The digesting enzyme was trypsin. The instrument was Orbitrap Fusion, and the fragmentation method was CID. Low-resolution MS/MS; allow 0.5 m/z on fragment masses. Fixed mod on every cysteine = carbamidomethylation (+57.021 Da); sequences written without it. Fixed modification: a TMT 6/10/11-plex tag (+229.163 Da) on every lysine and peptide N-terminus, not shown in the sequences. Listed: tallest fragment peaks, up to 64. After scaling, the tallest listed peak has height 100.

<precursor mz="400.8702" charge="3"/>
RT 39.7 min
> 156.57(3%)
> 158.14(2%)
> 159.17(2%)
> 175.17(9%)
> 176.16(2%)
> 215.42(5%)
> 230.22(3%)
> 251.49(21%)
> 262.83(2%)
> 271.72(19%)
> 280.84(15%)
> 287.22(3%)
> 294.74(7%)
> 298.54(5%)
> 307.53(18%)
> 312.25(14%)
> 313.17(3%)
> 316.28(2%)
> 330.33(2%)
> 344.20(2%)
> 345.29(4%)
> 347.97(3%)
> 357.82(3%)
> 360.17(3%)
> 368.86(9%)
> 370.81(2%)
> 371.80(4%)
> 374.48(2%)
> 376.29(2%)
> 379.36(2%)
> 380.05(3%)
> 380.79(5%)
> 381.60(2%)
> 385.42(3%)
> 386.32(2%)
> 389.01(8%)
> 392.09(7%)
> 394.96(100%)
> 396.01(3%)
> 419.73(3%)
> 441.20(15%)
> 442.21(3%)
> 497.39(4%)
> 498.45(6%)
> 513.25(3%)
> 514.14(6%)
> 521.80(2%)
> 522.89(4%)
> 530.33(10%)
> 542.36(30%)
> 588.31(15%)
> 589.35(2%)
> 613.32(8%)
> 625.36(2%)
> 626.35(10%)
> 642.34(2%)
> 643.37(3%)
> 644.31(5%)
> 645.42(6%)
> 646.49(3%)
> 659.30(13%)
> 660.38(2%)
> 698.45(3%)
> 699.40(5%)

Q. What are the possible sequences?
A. {"DGWATEHR": "99%"}

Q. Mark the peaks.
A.
- 158.14: y1-NH3+
- 175.17: y1+
- 271.72: y4++
- 307.53: y5++
- 312.25: y2+
- 345.29: b1+
- 394.96: prec-H2O+++
- 441.20: y3+
- 442.21: y3+ isotope
- 542.36: y4+
- 588.31: b3+
- 589.35: b3+ isotope
- 613.32: y5+
- 659.30: b4+
- 660.38: b4+ isotope

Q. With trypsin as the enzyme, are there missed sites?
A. No missed cleavages.

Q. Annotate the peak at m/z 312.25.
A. The annotation at m/z 312.25 is y2+, which stands for the last 2 residues (HR), charge 1+.

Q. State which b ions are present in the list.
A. b1, b3 and b4.

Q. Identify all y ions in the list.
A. y1, y2, y3, y4 and y5.